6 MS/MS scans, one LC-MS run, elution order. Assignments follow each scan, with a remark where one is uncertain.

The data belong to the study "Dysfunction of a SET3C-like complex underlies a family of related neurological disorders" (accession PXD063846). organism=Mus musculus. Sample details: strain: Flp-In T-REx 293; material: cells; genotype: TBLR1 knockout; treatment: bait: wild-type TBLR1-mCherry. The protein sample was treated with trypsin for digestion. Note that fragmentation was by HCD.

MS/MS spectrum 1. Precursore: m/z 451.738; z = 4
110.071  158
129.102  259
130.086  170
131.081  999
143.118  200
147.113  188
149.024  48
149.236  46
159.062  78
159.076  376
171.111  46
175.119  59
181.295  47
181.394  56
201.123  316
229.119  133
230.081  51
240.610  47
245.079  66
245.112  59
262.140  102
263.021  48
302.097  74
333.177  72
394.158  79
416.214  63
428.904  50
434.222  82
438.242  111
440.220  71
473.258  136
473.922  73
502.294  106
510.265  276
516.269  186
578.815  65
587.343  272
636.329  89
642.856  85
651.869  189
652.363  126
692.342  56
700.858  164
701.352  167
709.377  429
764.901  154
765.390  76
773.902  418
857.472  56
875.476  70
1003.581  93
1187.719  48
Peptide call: SAVEDEGLKGK[+28.0313]LSEADK, possible, 45%; SAVEDEGLKGK[+28.0313]ISEADK, possible, 45%
Neutral mass: 1802.923 Da
Fragment assignments for the first candidate: a(2) 131.081, y(13)²⁺ 709.377, y(14)²⁺ 773.902, b(2) 159.076, LS internal 201.123, y(11)²⁺ 587.343, y(1)-H2O 129.102, AV-CO internal 143.118, y(12)²⁺ 651.869, y(1) 147.113, y(14)³⁺ 516.269, y(1)-NH3 130.086, y(13)-NH3²⁺ 700.858, y(14)-H2O²⁺ 764.901, y(13)³⁺ 473.258, VE internal 229.119, y(8)²⁺ 438.242, y(9)²⁺ 502.294, y(2) 262.140, y(9) 1003.581, y(12)-H2O²⁺ 642.856, y(14)-NH3²⁺ 765.390, DEG internal 302.097, y(3) 333.177, y(8) 875.476, ED internal 245.079, y(2)-NH3 245.112, y(8)-H2O 857.472, AV internal 171.111

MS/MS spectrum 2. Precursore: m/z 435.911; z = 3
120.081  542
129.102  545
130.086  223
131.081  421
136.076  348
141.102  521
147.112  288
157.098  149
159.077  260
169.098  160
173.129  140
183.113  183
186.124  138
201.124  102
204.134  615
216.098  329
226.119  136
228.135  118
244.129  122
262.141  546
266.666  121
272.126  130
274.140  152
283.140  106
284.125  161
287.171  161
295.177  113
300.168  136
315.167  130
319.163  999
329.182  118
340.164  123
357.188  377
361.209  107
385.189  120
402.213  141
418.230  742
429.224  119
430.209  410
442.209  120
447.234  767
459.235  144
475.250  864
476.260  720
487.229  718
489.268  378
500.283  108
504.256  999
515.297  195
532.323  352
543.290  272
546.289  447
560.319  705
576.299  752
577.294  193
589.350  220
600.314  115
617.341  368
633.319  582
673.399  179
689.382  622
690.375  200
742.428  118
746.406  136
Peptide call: [+57.0215]-KGNFILSAGVDK, likely, 70%
Neutral mass: 1304.711 Da
Fragment assignments: b(4) 504.256, y(6) 576.299, y(4) 418.230, a(4) 476.260, b(4)-NH3 487.229, y(7) 689.382, y(2) 262.141, y(1)-H2O 129.102, immonium F 120.081, y(5) 489.268, b(3) 357.188, b(5) 617.341, SAG internal 216.098, y(1) 147.112, y(1)-NH3 130.086, b(1) 186.124, b(2)-NH3 226.119, b(5)-H2O²⁺ 300.168, SAGV internal 315.167, GVD internal 272.126, b(3)-NH3 340.164, y(2)-H2O 244.129, LSAG internal 329.182, AGV internal 228.135, b(5)-NH3 600.314, y(3) 361.209

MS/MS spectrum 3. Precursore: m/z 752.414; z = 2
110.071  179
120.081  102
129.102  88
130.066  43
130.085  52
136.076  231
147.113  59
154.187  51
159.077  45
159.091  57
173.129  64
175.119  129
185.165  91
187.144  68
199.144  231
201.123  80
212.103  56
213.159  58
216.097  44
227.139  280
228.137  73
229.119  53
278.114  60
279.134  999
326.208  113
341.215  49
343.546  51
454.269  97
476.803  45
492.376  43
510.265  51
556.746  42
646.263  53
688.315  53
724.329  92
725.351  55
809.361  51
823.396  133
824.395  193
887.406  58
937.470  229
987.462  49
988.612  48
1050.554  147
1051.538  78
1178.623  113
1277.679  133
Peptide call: [+26.0157]-SIVQIIYDENRK, possible, 40%; [+26.0157]-SLVQIIYDENRK, possible, 40%
Neutral mass: 1502.813 Da
Fragment assignments for the first candidate: b(2) 227.139, immonium Y 136.076, a(2) 199.144, y(7) 937.470, y(6) 824.395, y(8) 1050.554, y(10) 1277.679, y(9) 1178.623, b(3) 326.208, b(4) 454.269, y(1)-H2O 129.102, y(1) 147.113, y(1)-NH3 130.085

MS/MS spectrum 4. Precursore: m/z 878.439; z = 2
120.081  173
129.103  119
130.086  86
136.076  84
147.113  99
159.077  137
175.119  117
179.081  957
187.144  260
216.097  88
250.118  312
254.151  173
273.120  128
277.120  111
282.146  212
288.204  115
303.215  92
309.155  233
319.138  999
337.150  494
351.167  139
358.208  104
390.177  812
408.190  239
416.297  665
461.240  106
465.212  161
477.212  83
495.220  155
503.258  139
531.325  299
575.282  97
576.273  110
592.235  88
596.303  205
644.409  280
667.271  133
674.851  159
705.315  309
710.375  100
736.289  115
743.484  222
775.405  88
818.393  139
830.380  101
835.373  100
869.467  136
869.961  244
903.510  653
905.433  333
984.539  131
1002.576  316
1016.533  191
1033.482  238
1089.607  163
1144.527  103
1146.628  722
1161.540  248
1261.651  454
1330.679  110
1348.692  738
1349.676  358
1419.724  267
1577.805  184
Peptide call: no reliable match
Neutral mass: 1754.863 Da

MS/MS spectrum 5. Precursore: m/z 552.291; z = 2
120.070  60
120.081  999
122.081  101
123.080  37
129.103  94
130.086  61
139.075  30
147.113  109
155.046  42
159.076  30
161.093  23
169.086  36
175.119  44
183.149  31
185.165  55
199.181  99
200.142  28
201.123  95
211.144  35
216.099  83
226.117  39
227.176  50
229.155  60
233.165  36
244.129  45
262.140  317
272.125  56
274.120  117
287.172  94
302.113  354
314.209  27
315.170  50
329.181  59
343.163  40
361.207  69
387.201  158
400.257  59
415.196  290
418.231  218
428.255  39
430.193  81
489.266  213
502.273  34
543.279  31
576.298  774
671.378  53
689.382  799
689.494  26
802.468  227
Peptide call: GN[-17.0265]FILSAGVDK, likely, 70%
Neutral mass: 1102.567 Da
Fragment assignments: immonium F 120.081, y(7) 689.382, y(6) 576.298, b(3) 302.113, y(2) 262.140, b(4) 415.196, y(8) 802.468, y(4) 418.231, y(5) 489.266, a(4) 387.201, a(3) 274.120, y(1) 147.113, IL-CO internal 199.181, LS internal 201.123, y(1)-H2O 129.103, SAG internal 216.099, y(3) 361.207, y(1)-NH3 130.086, LSAG internal 329.181, GVD internal 272.125, y(7)-H2O 671.378, IL internal 227.176, y(2)-H2O 244.129, b(2) 155.046, AGVD internal 343.163, prec-H2O²⁺ 543.279, SA internal 159.076, ILS internal 314.209

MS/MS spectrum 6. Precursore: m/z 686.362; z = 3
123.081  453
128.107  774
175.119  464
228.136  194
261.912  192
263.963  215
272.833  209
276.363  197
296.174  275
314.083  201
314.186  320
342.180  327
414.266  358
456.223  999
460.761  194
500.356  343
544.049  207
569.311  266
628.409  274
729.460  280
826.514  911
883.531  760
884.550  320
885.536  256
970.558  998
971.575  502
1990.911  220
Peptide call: [+42.0106]-IWNLSENSTSGPTQLVLR, probable, 85%
Bond coverage: 10 of 17; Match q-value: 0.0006; Protein: F-box-like/WD repeat-containing protein TBL1XR1 (Tbl1xr1, Q8BHJ5); Neutral mass: 2056.064 Da
Fragment assignments: b(3) 456.223, y(9) 970.558, y(7) 826.514, a(1) 128.107, y(8) 883.531, y(1) 175.119, y(4) 500.356, b(2) 342.180, a(2) 314.186, y(6) 729.460, y(5) 628.409, b(4) 569.311, NL internal 228.136